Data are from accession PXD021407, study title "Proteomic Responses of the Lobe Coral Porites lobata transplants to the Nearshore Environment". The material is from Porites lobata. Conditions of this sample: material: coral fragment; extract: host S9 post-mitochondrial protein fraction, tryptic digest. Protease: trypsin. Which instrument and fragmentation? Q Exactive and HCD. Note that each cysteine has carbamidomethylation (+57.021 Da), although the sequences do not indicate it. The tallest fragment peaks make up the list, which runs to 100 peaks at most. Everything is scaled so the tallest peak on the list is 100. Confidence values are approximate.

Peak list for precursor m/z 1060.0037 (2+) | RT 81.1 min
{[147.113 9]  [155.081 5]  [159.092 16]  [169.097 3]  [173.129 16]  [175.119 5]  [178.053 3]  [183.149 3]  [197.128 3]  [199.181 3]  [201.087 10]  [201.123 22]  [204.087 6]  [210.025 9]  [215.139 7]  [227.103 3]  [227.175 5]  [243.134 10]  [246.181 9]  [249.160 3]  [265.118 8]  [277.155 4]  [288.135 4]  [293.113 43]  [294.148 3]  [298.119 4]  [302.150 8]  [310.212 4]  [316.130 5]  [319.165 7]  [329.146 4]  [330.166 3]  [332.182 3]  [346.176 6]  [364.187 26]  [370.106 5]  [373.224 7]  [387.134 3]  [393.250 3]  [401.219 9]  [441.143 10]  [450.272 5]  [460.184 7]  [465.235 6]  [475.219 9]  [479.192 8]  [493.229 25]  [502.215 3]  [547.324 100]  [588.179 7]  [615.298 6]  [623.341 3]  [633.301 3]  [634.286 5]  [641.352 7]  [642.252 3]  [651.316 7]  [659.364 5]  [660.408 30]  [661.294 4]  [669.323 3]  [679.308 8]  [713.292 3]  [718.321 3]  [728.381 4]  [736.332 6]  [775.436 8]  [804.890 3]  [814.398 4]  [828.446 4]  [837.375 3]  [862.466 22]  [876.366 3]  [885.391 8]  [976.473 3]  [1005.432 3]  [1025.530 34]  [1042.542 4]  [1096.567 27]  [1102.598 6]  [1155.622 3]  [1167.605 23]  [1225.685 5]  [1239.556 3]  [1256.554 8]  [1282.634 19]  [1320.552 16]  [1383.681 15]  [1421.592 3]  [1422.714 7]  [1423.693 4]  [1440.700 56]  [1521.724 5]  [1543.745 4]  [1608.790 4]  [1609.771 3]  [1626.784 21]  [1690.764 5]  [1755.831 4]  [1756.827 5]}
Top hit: SLYEWGTDAAYSDLPGFVK - 99%
Mods: none
Chemical formula: C99H139N21O31
Error: -0.8 ppm
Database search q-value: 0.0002
Protein's organism: Porites lobata
Order not shown by the fragments: S1-L2
Identified fragments:
* 147.113 = y1
* 155.081 = internal PG
* 159.092 = imm(W)
* 173.129 = a2
* 201.123 = b2
* 246.181 = y2
* 249.160 = internal LY-CO
* 265.118 = internal YE-CO
* 277.155 = internal LY
* 288.135 = internal EW-CO
* 293.113 = internal YE
* 298.119 = internal EW-H2O
* 302.150 = internal PGF
* 316.130 = internal EW
* 346.176 = b3-H2O
* 364.187 = b3
* 393.250 = y3
* 401.219 = internal PGFV
* 450.272 = y4
* 460.184 = internal WGTD
* 465.235 = a4
* 475.219 = b4-H2O
* 479.192 = internal YEW
* 493.229 = b4
* 547.324 = y5
* 633.301 = y12-NH3²⁺
* 651.316 = a5
* 660.408 = y6
* 661.294 = b5-H2O
* 679.308 = b5
* 718.321 = b6-H2O
* 736.332 = b6
* 775.436 = y7
* 804.890 = y15-H2O²⁺
* 837.375 = b7
* 862.466 = y8
* 1005.432 = b9-H2O
* 1025.530 = y9
* 1096.567 = y10
* 1167.605 = y11
* 1282.634 = y12
* 1383.681 = y13
* 1440.700 = y14
* 1626.784 = y15
* 1755.831 = y16
* 1756.827 = y16 13C